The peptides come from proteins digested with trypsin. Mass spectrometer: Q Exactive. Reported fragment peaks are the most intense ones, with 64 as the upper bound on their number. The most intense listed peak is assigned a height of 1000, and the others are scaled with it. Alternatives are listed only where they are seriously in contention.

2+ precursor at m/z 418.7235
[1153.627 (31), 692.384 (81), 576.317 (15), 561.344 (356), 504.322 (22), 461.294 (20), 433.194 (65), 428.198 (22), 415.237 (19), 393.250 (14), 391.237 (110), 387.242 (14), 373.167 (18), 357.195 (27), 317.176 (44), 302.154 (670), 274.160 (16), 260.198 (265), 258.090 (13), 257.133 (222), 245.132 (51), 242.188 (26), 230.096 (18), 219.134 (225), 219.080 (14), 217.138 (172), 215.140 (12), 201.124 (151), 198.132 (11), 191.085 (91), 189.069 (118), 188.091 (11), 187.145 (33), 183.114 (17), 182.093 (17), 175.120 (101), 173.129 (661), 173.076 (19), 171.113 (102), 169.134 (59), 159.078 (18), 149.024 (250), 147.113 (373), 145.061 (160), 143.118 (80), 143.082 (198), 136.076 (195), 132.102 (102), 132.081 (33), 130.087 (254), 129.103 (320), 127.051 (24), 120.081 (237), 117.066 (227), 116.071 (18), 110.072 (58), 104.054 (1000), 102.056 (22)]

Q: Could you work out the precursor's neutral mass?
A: The m/z less the proton mass (1.00728), all multiplied by 2, is 835.432 Da.

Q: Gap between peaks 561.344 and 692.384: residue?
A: The gap is 131.040, which matches methionine (M), residue mass 131.040.

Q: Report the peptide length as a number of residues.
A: It has 8 residues.

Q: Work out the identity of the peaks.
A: 147.113 [y1], 260.198 [y2], 391.237 [y3], 504.322 [y4], 561.344 [y5], 692.384 [y6], 145.061 [b2], 129.103 [y1-H2O], 130.087 [y1-NH3], 242.188 [y2-H2O], 127.051 [b2-H2O], 258.090 [b3-H2O], 428.198 [b5-H2O], 117.066 [a2], 302.154 [internal-MGL], 415.237 [internal-GLMI], 433.194 [internal-MGLM], 104.054 [M immonium]

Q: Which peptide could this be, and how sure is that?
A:
  GSMGLMIK (prob. 0.99)

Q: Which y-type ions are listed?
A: y1, y2, y3, y4, y5 and y6.

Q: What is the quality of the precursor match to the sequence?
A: The theoretical m/z is 418.7221, which gives an error of +3.4 ppm.